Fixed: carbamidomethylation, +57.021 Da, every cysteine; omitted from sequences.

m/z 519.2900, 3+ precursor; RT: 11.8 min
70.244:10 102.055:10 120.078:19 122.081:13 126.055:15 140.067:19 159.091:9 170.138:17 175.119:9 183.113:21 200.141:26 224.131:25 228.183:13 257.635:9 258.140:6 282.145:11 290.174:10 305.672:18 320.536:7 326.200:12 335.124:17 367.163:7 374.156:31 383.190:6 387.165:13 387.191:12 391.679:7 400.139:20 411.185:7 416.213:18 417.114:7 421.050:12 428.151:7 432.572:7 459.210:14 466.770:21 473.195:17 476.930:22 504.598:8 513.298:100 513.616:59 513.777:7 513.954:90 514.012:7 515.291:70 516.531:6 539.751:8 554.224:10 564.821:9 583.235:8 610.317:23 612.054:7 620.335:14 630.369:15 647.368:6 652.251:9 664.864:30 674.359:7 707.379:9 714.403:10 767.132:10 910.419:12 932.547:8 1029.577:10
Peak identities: y1 +R 175.119, y5 707.379, y7 +PK 932.547, y7++ 466.770, y8 +P 1029.577, y8++ 515.291, y9++ +V 564.821, y11++ +AE 664.864, y12++ +V 714.403, y10-H2O++ 620.335, b3-NH3 282.145, b4-NH3 411.185, a2 200.141, parent-H2O+++ 513.298, parent-NH3+++ 513.616, E immonium 102.055, F immonium 120.078, parent-NH3+++ isotope 513.954
Candidate: QVAEVPPKEFQKR
Confidence: very high
Molecular formula: C70H114N20O20
Calculated monoisotopic mass: 1554.8518 Da
Error: -2.3 ppm
Cleavages seen: 7 of 12
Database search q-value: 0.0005
Precursor neutral mass: 1554.848 Da

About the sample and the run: Protease used: trypsin. Fragmentation | CID.